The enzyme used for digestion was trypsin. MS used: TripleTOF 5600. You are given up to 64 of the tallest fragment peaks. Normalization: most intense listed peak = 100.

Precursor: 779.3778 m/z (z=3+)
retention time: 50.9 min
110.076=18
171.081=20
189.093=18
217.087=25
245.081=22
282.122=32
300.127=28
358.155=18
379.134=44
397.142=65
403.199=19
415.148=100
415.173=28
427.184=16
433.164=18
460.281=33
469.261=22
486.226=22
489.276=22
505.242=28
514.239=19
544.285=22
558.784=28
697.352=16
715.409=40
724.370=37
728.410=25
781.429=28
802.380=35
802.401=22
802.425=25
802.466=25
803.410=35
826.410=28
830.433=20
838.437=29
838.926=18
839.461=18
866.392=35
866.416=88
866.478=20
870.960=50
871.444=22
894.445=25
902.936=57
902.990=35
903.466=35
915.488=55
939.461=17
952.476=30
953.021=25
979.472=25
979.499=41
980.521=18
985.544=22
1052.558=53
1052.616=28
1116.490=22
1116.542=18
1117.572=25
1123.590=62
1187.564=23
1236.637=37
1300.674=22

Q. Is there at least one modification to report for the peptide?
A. Yes. Modification(s): oxidation on M16.

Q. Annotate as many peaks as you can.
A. 460.281: y4+, 866.392: y8+, 979.499: y9+, 1116.542: y10+, 558.784: y10++, 1187.564: y11+, 1300.674: y12+, 724.370: y13++, 838.437: y15++, 902.936: y16++, 952.476: y17++, 217.087: b2+, 433.164: b4+, 802.401: y8-CH4SO+, 915.488: y9-CH4SO+, 1052.558: y10-CH4SO+, 1123.590: y11-CH4SO+, 894.445: y16-NH3++, 300.127: b3-H2O+, 415.148: b4-H2O+, 189.093: a2+, 358.155: internal-EDL, 469.261: internal-FLAH, 489.276: internal-DLFL, 838.926: y15++ isotope

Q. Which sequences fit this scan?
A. ESTDVEDLFLAHISGM[Oxidation]DTLAR
Conf.: 0.99

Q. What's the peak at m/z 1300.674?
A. Peak m/z 1300.674 -> y12+: the last 12 residues (LAHISGMDTLAR), charge 1+.